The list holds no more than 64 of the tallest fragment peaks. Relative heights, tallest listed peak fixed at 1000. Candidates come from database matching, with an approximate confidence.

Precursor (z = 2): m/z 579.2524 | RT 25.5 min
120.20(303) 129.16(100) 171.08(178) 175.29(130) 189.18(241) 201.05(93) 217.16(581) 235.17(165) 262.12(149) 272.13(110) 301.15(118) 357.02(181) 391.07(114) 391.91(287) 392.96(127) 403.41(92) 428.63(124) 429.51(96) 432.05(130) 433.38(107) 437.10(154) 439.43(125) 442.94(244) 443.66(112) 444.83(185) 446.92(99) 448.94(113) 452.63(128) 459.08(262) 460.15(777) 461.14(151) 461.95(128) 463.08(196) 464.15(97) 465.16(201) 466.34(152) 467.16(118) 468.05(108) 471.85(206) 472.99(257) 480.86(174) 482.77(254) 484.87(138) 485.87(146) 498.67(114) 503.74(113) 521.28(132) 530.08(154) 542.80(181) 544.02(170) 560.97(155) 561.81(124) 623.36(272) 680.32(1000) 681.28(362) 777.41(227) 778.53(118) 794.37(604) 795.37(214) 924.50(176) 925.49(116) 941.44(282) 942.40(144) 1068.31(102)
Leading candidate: TDFNGYGNNR, very strong, 99%
Calculated mass: 1156.4897 Da | Bond coverage: 4 of 9 | Observed mass: 1156.490 Da
Peak annotations:
  680.32 y6
  460.15 y4 or b4-H2O
  794.37 y7
  217.16 b2
  681.28 y6 M+1
  120.20 imm. F
  941.44 y8
  623.36 y5
  189.18 a2
  795.37 y7 M+1
  942.40 y8 M+1
  272.13 y2-NH3

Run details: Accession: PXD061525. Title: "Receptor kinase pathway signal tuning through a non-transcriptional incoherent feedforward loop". The sample derives from Arabidopsis thaliana. The study asks how CLE45 peptide signalling through the receptor kinase BAM3 regulates its downstream effector MAKR5 in Arabidopsis vascular development. MAKR5-GFP was immunoprecipitated from wild-type or bam3-2 backgrounds after mock or CLE45 treatment in three experiments (roots, seedlings, VISUAL-assay cotyledons). Interactors and MAKR5 phosphorylation were analysed by LC-MS/MS. Recorded for this sample: treatment: CLE45 peptide; material: seedlings; dose: 20 nM; time: 2 h treatment; extract: anti-GFP immunoprecipitate, MAKR5 gel band 60-100 kDa. The protease here was trypsin. Mass spectrometer used: Orbitrap Fusion. MS2 resolution: low (0.5 m/z tolerance).